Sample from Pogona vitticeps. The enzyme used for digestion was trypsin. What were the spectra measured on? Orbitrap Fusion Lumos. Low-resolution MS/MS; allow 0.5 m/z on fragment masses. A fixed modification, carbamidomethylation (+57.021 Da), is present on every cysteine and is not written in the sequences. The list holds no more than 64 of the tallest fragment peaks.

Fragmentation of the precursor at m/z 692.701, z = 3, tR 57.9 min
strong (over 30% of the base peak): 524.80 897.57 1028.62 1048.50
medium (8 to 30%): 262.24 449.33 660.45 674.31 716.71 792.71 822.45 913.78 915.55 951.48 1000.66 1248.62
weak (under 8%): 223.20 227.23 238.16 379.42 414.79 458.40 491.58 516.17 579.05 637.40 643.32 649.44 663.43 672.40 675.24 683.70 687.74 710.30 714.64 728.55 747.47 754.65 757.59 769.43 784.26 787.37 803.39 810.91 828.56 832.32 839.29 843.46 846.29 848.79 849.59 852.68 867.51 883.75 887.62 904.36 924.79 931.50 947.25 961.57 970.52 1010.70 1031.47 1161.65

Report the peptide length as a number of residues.
Length: 18 residues.

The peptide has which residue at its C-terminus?
Arginine (R).

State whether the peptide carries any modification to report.
The answer is no.

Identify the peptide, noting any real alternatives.
YRILNPASIPEGQFIDSR
Posterior probability: 99%

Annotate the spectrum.
262.24	y2
414.79	b7++
449.33	b8-H2O++
458.40	b8++
524.80	y9++
637.40	y5
660.45	b5
747.47	y6-H2O
822.45	y7
828.56	b7
897.57	b8-H2O
915.55	b8
951.48	y8
1000.66	a9
1028.62	b9
1031.47	y9-NH3
1048.50	y9
1161.65	y10
1248.62	y11

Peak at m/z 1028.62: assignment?
mz=1028.62; ion=b9; description=the first 9 residues (YRILNPASI), charge 1+

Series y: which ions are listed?
y2, y5, y7, y8, y9, y10 and y11.